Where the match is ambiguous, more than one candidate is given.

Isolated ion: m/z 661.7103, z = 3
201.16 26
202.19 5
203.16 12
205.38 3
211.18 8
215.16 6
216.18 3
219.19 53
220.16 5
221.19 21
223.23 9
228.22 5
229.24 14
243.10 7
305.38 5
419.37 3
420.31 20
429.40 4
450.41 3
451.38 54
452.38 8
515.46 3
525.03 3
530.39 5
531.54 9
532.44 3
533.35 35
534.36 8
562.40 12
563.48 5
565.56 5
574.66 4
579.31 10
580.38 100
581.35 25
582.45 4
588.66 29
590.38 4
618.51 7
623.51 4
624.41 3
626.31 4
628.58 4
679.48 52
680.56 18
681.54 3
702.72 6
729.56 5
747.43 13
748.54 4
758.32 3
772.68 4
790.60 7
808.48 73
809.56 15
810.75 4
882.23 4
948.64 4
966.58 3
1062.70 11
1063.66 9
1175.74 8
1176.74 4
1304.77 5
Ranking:
  [iTRAQ8plex]-AGM[Oxidation]VQRVQNEVK[iTRAQ8plex] (35%)
Identified fragments: 451.38 -> y1, 702.72 -> y9^2, 580.38 -> b3, 1062.70 -> b7, 533.35 -> y2-NH3, 562.40 -> b3-H2O, 679.48 -> y3 or b4, 452.38 -> y1 M+1, 534.36 -> y2-NH3 M+1, 563.48 -> b3-H2O M+1, 581.35 -> b3 M+1, 1063.66 -> b7 M+1

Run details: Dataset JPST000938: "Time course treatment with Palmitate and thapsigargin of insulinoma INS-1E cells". The sample was obtained from Rattus rattus. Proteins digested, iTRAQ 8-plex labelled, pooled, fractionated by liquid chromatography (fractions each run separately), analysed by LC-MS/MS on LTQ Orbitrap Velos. Conditions of this sample: material: INS-1E insulinoma cells; strain: INS-1E. Proteolysis: trypsin. Acquisition: CID on LTQ Orbitrap Velos. Fragment masses are of low resolution, good to about 0.5 m/z.